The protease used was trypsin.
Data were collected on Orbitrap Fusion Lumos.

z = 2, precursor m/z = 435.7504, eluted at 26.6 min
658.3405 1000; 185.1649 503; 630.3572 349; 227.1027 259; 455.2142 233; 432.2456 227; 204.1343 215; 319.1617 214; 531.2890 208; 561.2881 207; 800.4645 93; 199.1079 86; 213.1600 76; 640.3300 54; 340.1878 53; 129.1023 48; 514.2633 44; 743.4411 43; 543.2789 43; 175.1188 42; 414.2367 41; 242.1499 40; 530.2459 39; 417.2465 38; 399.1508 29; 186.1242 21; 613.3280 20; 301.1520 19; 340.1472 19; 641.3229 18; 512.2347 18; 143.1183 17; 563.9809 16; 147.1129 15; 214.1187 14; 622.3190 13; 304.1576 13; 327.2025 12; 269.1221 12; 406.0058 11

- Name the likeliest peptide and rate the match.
  * VIPEIDGK, 99%

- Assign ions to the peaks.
  129.10 y1-H2O, 147.11 y1, 185.16 a2, 186.12 y2-H2O, 199.11 int PE-CO, 204.13 y2, 213.16 b2, 227.10 int PE, 301.15 y3-H2O, 319.16 y3, 340.19 int IPE, 414.24 y4-H2O, 432.25 y4, 455.21 int PEID, 512.23 int PEIDG, 543.28 y5-H2O, 561.29 y5, 640.33 y6-H2O, 658.34 y6

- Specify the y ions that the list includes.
  y1, y2, y3, y4, y5 and y6.